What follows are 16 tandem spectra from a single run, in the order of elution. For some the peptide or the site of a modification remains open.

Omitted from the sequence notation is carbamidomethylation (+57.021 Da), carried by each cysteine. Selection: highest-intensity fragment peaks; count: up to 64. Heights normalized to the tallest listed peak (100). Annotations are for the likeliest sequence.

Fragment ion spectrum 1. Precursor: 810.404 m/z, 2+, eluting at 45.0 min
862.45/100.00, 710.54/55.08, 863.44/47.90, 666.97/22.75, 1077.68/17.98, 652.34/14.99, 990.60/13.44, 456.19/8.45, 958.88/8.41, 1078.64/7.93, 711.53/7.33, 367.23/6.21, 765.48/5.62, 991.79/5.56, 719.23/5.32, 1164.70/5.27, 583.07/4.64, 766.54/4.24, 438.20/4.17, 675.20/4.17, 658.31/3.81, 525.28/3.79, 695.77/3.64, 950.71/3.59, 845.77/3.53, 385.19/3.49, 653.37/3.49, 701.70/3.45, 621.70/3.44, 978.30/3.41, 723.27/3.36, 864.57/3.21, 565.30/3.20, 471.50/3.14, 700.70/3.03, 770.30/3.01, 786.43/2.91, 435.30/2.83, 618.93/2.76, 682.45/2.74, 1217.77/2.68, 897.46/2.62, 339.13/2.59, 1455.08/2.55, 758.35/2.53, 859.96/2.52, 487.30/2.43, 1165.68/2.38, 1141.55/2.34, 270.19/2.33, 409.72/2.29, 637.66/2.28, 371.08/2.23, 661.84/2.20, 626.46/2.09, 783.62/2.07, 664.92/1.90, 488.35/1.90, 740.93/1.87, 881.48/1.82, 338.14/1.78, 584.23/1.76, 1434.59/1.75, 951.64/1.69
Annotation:
y7 862.45
y13++ 710.54
y7 13C 863.44
y12++ 666.97
y9 1077.68
y5 652.34
y8 990.60
b5 456.19
y9 13C 1078.64
b4-H2O 367.23
y6 765.48
y8 13C 991.79
y10 1164.70
b5-H2O 438.20
b6-H2O 525.28
b4 385.19
y5 13C 653.37
y4 565.30
y3-NH3 435.30
y11-H2O 1217.77
b8 758.35
y10 13C 1165.68
b3-H2O 270.19
y2 338.14
Peptide matches:
1. (fo)-GDSPASSKPISINYR - fairly high, 90%

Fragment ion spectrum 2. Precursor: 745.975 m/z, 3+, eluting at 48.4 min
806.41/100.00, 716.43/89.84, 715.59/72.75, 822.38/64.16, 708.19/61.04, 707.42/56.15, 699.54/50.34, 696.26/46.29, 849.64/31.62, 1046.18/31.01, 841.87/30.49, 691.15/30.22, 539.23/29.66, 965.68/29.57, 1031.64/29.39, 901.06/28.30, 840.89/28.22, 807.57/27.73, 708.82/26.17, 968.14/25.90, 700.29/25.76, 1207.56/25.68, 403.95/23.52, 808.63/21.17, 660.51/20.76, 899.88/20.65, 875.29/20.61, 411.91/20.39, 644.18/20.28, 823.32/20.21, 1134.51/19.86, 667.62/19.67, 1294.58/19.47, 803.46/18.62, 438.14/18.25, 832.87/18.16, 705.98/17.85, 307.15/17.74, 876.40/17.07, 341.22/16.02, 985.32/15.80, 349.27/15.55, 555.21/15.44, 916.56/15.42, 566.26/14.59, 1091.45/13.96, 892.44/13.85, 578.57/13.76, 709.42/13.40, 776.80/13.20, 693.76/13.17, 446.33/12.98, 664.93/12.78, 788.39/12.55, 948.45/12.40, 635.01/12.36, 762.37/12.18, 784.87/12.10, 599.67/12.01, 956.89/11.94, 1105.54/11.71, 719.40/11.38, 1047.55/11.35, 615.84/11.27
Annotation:
y7 806.41
y12++ 716.43
b12++ 715.59
b15++ 849.64
y4 539.23
b17++ 965.68
y7 13C 807.57
b8 968.14
b16++ 899.88
y15++ 875.29
y3 438.14
y2 307.15
b9++ 566.26
y7-H2O or b7-NH3 788.39
y11++ 635.01
y10 1105.54
Peptide matches:
1. MHSMNGFM(diox)YGNQPGLTMCK - low, 45%
2. MHSM(diox)NGFMYGNQPGLTMCK - very low, 20%
3. M(diox)HSMNGFMYGNQPGLTMCK - very low, 20%
4. something else - very low, 15%

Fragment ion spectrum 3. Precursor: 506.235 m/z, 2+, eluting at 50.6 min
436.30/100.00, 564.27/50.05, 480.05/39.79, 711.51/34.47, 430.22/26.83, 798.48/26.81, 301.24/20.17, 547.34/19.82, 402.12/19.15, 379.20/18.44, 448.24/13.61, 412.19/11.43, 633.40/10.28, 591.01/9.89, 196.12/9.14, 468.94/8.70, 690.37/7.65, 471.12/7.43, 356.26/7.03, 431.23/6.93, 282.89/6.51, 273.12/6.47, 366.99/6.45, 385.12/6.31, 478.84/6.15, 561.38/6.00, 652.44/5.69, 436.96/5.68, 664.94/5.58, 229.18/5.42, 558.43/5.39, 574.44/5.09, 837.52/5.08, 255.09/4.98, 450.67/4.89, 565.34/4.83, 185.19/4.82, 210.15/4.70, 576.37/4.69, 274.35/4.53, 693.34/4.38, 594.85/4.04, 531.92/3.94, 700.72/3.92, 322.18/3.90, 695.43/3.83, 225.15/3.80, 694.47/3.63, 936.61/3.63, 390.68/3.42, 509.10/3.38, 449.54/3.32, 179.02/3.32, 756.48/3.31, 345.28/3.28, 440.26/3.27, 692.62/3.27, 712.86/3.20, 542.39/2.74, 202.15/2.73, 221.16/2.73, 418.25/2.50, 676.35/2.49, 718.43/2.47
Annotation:
y4 436.30
y5 564.27
y6 711.51
b4-H2O 430.22
y7 798.48
b3 301.24
y5-NH3 547.34
y3 379.20
b4 448.24
b6 633.40
b2-H2O 196.12
b7 690.37
a3 273.12
y5 13C 565.34
b5 576.37
y2 322.18
Peptide matches:
1. (fo)-QGSFQGGFR - fairly high, 90%

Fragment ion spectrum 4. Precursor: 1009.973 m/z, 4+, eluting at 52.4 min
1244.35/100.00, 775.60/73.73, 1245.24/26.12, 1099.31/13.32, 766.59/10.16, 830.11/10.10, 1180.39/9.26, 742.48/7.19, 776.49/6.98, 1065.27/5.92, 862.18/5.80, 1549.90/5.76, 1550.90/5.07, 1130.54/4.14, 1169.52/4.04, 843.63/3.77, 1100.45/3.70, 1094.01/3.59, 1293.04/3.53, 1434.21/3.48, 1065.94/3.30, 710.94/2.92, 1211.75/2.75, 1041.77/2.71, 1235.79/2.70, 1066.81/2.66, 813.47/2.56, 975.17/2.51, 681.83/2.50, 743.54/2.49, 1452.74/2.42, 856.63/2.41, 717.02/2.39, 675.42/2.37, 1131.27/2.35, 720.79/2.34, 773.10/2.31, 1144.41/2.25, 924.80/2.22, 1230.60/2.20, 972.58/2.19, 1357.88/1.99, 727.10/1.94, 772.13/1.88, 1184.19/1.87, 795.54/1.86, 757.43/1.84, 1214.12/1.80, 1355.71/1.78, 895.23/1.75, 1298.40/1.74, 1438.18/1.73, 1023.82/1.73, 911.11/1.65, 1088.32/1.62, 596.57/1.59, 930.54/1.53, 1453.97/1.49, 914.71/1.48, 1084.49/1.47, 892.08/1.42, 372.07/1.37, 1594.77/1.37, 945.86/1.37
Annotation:
b23++ 1244.35
y14++ 775.60
b31+++ 1099.31
y14-H2O++ 766.59
b23+++ 830.11
b22++ 1180.39
y6 742.48
y14 1549.90
y14 13C 1550.90
b21++ 1130.54
y7 843.63
y6 13C 743.54
y13 1452.74
Peptide matches:
1. SLPMDHPDSSQHGPPFEGQSQVQPPPSQEATPLQQEK with an M+1 precursor - low, 55%
2. SLPMDHPDSSQHGPPFEGQ(deam)SQVQPPPSQEATPLQQEK - very low, 10%
3. SLPMDHPDSSQHGPPFEGQSQ(deam)VQPPPSQEATPLQQEK - very low, 5%
4. SLPMDHPDSSQHGPPFEGQSQVQ(deam)PPPSQEATPLQQEK - very low, 5%
5. something else - very low, 25%

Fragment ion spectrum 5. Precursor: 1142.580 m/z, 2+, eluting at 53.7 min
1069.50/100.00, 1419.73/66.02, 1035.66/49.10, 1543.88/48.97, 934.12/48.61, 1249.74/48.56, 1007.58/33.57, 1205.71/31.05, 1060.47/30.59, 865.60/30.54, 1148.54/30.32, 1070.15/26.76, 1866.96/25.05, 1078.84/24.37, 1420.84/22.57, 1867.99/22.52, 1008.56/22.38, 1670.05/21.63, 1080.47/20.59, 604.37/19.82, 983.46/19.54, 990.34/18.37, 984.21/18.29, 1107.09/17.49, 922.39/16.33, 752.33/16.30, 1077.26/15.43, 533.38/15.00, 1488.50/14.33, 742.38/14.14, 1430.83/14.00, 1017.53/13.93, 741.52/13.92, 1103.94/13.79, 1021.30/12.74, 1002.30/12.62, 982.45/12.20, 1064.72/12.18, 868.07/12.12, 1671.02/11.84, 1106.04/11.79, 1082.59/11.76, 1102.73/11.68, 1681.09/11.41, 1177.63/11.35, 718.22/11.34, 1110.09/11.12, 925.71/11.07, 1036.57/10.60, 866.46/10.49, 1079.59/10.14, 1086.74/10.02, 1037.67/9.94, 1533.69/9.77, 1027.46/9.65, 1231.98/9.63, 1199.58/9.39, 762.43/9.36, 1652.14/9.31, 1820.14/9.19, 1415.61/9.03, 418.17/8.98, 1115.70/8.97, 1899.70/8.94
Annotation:
b20++ 1069.50
y14 1419.73
b9 1035.66
b14 1543.88
b17++ 934.12
y12 1249.74
a9 1007.58
b11 1205.71
b7 865.60
b10 1148.54
b17 1866.96
y14 13C 1420.84
b17 13C 1867.99
y16 1670.05
y6 604.37
b8 922.39
b6 752.33
y5 533.38
b13 1430.83
b9-H2O 1017.53
y7 741.52
y9 982.45
y20++ 1064.72
y16 13C 1671.02
b15 1681.09
b9 13C 1036.57
b7 13C 866.46
y4 418.17
Peptide matches:
1. (fo)-KAEEEHLGILGPQLHADVGDK - low, 50%
2. K(fo)AEEEHLGILGPQLHADVGDK - very low, 20%
3. something else - very low, 30%

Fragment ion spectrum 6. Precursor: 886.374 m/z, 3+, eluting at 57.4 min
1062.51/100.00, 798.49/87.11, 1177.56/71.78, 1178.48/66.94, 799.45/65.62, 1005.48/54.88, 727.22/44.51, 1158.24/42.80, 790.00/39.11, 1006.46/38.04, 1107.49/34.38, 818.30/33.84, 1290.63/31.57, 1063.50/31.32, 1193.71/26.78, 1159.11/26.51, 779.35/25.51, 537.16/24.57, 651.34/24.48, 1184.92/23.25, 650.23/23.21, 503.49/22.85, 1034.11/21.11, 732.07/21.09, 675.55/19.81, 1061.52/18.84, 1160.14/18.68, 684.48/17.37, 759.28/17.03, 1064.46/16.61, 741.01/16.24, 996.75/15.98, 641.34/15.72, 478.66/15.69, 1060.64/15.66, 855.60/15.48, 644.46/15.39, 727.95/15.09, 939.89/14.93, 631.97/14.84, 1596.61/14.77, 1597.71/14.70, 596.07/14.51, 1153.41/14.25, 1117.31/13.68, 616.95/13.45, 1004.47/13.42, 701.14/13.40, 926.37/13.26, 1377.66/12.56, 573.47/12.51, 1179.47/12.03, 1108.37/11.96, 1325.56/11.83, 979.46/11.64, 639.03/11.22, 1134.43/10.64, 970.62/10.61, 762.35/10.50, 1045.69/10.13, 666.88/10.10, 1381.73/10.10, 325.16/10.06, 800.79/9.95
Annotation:
y9 1062.51
b14++ 798.49
y10 1177.56
y10 13C 1178.48
y8 1005.48
y20++ 1158.24
y8 13C 1006.46
y19++ 1107.49
b15-H2O++ or b15-NH3++ 818.30
y11 1290.63
y9 13C 1063.50
y21++ 1193.71
y6 779.35
y4 537.16
y5 650.23
y8++ 503.49
y18++ 1034.11
b13-H2O++ 732.07
b12++ 684.48
b13++ 741.01
b17++ 939.89
b11-H2O++ 631.97
b18++ 1004.47
y12 1377.66
Peptide matches:
1. (fo)-DKATFGCHDGYSLDGPEEIECTK - low, 50%
2. DK(fo)ATFGCHDGYSLDGPEEIECTK - very low, 25%
3. something else - very low, 25%

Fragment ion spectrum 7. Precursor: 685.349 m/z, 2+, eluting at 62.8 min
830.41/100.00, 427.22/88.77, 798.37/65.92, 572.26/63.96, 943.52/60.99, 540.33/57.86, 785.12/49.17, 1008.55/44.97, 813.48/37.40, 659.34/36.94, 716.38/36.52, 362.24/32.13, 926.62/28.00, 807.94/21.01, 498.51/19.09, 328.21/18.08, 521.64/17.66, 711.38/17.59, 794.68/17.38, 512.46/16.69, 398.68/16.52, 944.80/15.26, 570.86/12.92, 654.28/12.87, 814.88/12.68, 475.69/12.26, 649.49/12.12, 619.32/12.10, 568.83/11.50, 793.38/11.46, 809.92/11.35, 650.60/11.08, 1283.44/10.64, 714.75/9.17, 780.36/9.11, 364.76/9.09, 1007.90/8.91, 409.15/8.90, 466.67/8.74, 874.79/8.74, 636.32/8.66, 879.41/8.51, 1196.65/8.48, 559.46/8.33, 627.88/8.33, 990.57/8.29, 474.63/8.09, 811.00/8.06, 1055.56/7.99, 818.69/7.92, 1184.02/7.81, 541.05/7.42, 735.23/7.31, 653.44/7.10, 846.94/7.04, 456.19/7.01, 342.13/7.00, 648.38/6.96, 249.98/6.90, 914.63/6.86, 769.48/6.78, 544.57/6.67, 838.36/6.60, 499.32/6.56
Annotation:
y8 830.41
b4 427.22
b8 798.37
y5 572.26
y9 943.52
b5 540.33
b10 1008.55
y6 659.34
y7 716.38
y3 362.24
b3 328.21
b7 711.38
b6 654.28
b8-H2O 780.36
b4-H2O 409.15
b6-H2O 636.32
y12++ 627.88
b10-H2O 990.57
Peptide matches:
1. (fo)-SPDVINGSPISQK - fairly high, 90%

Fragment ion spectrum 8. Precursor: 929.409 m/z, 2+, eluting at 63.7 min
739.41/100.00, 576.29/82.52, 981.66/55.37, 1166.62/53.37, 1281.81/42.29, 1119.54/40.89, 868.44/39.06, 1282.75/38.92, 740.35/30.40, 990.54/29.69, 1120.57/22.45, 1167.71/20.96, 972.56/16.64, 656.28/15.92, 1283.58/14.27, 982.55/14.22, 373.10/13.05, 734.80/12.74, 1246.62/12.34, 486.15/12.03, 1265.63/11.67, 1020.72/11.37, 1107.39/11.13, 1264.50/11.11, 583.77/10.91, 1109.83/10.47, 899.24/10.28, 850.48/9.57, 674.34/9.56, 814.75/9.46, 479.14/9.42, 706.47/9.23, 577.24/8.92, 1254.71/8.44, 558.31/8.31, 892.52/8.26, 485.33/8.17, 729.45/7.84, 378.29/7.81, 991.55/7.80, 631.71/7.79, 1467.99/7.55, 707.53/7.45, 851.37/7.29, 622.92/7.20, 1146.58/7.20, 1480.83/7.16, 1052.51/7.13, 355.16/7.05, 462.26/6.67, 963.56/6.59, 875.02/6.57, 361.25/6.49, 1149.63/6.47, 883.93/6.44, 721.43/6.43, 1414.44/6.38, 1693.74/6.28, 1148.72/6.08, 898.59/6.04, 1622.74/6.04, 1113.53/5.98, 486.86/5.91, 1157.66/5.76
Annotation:
y6 739.41
y5 576.29
y8 981.66
y10 1166.62
y11 1281.81
b9 1119.54
y7 868.44
y11 13C 1282.75
y6 13C 740.35
b8 990.54
b9 13C 1120.57
y10 13C 1167.71
b8-H2O 972.56
y8 13C 982.55
b3-H2O 373.10
b10-NH3 1265.63
b10-H2O 1264.50
y10++ 583.77
y7-H2O 850.48
b5-H2O 674.34
y13++ 814.75
y4 479.14
b4 577.24
y5-H2O 558.31
y3 378.29
b8 13C 991.55
b12 1480.83
y4-NH3 462.26
y8-H2O 963.56
y3-NH3 361.25
y10-NH3 1149.63
b14-H2O 1693.74
y10-H2O 1148.72
b13-H2O 1622.74
Peptide matches:
1. (fo)-TTCWDGKLEYPTCAK - medium, 75%
2. T(fo)TCWDGKLEYPTCAK - very low, 5%
3. TT(fo)CWDGKLEYPTCAK - very low, 5%

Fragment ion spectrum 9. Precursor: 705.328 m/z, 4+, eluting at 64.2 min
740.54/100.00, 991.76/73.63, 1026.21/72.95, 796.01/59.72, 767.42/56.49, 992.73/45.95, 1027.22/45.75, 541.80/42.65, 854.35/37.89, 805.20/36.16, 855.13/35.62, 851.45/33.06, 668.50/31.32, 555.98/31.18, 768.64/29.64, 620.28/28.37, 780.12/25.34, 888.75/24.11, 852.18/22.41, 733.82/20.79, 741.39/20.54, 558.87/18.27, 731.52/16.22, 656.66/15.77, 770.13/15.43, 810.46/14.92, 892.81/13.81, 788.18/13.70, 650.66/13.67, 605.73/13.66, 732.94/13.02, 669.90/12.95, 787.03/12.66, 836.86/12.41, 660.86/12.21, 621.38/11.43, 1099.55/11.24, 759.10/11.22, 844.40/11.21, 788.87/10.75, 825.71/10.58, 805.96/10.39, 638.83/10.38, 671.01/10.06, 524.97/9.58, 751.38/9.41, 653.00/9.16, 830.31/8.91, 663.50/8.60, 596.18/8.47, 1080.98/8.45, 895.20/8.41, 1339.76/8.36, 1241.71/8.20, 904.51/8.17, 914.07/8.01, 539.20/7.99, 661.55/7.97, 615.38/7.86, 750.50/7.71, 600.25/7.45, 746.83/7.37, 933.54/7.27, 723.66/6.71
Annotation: no assignments
Peptide matches: no confident match

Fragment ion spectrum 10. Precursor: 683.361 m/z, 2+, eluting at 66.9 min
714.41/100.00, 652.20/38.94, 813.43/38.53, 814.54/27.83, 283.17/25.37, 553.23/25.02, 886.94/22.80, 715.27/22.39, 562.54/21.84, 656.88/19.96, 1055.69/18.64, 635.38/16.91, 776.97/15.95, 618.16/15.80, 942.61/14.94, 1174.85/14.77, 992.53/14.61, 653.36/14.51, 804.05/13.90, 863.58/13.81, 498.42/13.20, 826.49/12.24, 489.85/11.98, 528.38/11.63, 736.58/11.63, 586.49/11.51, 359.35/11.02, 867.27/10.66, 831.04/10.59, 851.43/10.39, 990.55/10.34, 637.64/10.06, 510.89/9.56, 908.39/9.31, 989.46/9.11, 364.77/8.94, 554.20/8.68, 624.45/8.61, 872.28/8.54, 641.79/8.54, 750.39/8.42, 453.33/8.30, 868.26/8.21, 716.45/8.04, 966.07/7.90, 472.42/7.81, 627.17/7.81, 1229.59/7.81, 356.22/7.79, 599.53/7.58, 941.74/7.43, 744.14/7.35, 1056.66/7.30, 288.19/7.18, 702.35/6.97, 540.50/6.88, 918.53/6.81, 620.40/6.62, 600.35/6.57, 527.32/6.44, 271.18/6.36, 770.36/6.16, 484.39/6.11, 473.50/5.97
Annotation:
y6 714.41
b5 652.20
y7 813.43
a2 283.17
b4 553.23
y6 13C 715.27
y9 1055.69
b5-NH3 635.38
b5 13C 653.36
y4 498.42
y9++ 528.38
b7-NH3 851.43
b4 13C 554.20
b6-NH3 750.39
y5 599.53
y9 13C 1056.66
y2 288.19
y2-NH3 271.18
Peptide matches:
1. FYNQVS(fo)TPLLR - medium, 80%
2. FYNQVST(fo)PLLR - very low, 10%

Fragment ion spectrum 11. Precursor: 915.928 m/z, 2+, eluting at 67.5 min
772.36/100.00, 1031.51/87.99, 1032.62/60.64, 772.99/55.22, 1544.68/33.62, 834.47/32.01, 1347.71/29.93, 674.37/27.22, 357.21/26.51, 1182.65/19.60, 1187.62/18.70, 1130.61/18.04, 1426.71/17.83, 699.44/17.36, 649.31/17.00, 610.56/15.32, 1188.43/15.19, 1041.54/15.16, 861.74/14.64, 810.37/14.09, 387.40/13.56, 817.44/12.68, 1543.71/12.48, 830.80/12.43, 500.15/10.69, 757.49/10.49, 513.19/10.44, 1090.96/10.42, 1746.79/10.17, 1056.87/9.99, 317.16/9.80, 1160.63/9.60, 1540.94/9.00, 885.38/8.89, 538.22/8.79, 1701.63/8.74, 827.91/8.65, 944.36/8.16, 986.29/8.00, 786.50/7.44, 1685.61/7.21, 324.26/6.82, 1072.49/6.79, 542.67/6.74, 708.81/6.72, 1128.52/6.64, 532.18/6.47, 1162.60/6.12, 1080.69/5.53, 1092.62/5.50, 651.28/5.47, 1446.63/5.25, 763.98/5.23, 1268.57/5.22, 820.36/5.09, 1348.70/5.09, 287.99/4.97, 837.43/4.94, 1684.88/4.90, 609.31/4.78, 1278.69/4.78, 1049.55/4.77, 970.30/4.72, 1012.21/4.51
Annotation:
y13++ 772.36
y8 1031.51
y8 13C 1032.62
y11 1347.71
y11++ 674.37
a3 357.21
b10 1182.65
y10 1187.62
y9 1130.61
b12 1426.71
y5 649.31
y10 13C 1188.43
y13 1543.71
y12 1446.63
y11 13C 1348.70
b2 287.99
b14 1684.88
Peptide matches:
1. (fo)-CVPVCGVPREPFEEK - fairly high, 85%
2. something else - very low, 15%

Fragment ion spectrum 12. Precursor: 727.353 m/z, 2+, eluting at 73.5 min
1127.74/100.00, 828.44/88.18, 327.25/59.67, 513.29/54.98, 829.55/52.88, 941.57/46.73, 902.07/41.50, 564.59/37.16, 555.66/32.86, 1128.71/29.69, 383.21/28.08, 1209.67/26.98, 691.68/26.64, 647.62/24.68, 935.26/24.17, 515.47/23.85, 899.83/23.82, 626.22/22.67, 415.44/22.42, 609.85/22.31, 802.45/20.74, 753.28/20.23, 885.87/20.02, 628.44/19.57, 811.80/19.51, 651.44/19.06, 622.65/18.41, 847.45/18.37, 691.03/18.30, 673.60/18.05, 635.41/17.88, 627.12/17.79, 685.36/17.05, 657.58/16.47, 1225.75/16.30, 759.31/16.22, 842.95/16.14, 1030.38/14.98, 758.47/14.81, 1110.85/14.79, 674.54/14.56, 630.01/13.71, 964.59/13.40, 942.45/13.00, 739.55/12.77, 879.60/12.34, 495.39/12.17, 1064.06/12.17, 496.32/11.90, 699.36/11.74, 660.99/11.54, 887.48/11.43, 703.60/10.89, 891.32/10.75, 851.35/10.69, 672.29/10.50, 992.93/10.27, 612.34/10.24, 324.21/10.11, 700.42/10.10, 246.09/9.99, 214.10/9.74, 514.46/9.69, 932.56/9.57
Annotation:
y9 1127.74
y7 828.44
b3 327.25
b4 513.29
y7 13C 829.55
y8 941.57
y9++ 564.59
y9 13C 1128.71
y3 383.21
b5 626.22
y8 13C 942.45
b4-H2O 495.39
y2 246.09
b2 214.10
b4 13C 514.46
Peptide matches:
1. (fo)-NAIWIDCGIHAR - fairly high, 85%
2. something else - very low, 15%

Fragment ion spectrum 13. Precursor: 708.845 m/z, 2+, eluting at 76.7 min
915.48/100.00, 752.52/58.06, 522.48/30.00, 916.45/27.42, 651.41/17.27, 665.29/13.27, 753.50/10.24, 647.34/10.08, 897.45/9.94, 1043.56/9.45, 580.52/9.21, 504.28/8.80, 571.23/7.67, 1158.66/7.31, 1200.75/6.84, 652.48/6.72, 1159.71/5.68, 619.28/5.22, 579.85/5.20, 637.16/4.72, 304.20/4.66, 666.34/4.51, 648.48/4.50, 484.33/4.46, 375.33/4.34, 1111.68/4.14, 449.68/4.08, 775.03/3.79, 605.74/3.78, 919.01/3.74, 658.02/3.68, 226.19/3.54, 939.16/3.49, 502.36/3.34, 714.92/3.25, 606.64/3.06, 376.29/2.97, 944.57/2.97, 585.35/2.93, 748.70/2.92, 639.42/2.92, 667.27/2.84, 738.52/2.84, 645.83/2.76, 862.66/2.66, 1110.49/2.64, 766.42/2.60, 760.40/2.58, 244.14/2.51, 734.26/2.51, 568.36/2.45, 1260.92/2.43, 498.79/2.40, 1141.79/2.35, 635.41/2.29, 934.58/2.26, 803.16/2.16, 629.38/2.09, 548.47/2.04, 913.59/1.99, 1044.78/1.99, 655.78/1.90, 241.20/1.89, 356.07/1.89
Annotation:
y7 915.48
y6 752.52
y8++ 522.48
y7 13C 916.45
y5 651.41
b5 665.29
y6 13C 753.50
b5-H2O 647.34
y7-H2O 897.45
y8 1043.56
y4 504.28
y9 1158.66
y5 13C 652.48
y9 13C 1159.71
y9++ 579.85
b5 13C 666.34
b5-H2O 13C 648.48
b4-H2O 484.33
y3 375.33
b4 502.36
b6 766.42
y2-H2O 244.14
b7 913.59
b2-H2O 241.20
b3-H2O 356.07
Peptide matches:
1. (fo)-VMDKYTFELSR - fairly high, 90%

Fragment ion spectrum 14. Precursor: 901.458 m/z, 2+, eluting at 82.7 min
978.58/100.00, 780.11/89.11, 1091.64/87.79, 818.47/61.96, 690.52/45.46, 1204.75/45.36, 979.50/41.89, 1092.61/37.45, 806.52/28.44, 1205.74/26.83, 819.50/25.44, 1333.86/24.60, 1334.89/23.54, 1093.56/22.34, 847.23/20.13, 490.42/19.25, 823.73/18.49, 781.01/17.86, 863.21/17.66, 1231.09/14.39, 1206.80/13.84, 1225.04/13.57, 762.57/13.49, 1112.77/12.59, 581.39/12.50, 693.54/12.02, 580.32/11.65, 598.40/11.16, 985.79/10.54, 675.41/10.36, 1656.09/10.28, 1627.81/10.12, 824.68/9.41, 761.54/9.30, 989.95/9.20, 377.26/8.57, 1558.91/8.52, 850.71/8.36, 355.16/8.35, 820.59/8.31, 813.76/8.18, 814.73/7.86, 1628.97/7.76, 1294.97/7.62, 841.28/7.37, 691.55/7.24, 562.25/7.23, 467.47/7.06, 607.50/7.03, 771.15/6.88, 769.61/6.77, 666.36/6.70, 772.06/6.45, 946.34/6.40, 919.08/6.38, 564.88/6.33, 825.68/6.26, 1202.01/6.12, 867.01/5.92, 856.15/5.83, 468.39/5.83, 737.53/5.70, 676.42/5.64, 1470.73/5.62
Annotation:
y9 978.58
y14++ 780.11
y10 1091.64
y8 818.47
y6 690.52
y11 1204.75
y9 13C 979.50
y10 13C 1092.61
b7-H2O 806.52
y11 13C 1205.74
y8 13C 819.50
y12 1333.86
y12 13C 1334.89
y4 490.42
y15++ 823.73
b10 1112.77
b5-NH3 581.39
b6-H2O 693.54
b5-H2O 580.32
b5 598.40
y7 761.54
y3 377.26
y14 1558.91
y6 13C 691.55
y14-H2O++ 771.15
Peptide matches:
1. (fo)-KSPQELLCGASLISDR - fairly high, 85%
2. something else - very low, 15%

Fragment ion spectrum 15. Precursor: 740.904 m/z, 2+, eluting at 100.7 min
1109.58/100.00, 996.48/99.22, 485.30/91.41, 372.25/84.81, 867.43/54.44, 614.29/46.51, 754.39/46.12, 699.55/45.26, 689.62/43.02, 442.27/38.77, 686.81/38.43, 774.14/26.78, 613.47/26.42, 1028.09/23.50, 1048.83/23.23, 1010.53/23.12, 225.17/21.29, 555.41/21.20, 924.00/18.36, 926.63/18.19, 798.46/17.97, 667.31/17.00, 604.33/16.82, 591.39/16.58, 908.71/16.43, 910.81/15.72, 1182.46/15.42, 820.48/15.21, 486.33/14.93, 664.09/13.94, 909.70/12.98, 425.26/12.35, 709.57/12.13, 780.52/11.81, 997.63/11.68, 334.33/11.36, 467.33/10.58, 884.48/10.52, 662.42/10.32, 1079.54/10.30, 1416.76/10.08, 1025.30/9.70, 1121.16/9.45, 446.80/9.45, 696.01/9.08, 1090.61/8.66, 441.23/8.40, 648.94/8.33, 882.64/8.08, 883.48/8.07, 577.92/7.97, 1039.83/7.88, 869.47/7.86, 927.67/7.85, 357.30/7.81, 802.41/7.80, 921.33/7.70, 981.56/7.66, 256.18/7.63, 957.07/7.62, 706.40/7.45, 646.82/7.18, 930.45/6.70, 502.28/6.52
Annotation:
b10 1109.58
b9 996.48
y4 485.30
y3 372.25
b8 867.43
y5 614.29
b7 754.39
b4 442.27
y11++ 613.47
b5 555.41
y8 926.63
y7 798.46
y4 13C 486.33
b4-NH3 425.26
y7-H2O 780.52
b9 13C 997.63
y4-H2O 467.33
y8 13C 927.67
b2 256.18
Peptide matches:
1. (fo)-LNGEIQALELPQK - fairly high, 90%

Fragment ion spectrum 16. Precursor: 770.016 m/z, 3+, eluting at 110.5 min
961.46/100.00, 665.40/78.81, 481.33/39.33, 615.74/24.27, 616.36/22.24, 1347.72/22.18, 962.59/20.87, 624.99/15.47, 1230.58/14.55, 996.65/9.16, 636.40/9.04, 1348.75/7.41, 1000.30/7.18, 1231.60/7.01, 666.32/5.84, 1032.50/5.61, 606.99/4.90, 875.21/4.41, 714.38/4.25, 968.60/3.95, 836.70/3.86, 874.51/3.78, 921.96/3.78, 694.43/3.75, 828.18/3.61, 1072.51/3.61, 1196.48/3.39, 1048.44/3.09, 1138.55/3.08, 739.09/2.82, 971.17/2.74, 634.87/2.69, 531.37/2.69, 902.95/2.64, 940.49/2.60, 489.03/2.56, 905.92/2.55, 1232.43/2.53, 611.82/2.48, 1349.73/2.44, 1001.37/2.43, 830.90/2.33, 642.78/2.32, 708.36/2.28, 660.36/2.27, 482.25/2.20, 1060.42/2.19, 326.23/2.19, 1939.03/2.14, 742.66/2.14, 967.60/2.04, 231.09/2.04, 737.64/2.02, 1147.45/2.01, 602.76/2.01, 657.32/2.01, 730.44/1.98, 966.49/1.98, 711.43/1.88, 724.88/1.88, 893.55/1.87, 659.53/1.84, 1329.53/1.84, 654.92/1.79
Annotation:
y8 961.46
b11-H2O++ 665.40
y8++ 481.33
b10-H2O++ 615.74
b11 1347.72
y8 13C 962.59
b10++ 624.99
b10-H2O 1230.58
y5 636.40
b11 13C 1348.75
b8 1000.30
b10-H2O 13C 1231.60
b8 13C 1001.37
y9 1060.42
b2 231.09
b9 1147.45
Peptide matches:
1. (fo)-DSFHLDEQFTVPVEMMQAR - very low, 30%
2. DS(fo)FHLDEQFTVPVEMMQAR - very low, 5%
3. something else - medium, 65%

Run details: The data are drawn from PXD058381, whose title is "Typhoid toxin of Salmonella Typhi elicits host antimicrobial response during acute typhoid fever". Species of origin: Homo sapiens. Plasma immunodepleted of 14 abundant proteins (MARS-14), acetone precipitated, S-Trap trypsin digestion; nanoLC (125 min gradient, C18) on Orbitrap Elite, label-free quantification with MaxQuant. The sample: material: blood plasma, immunodepleted of 14 abundant proteins. Digested with trypsin. Precursors were fragmented using CID; instrument: LTQ Orbitrap Elite. The fragment scans are low resolution (about ±0.5 m/z).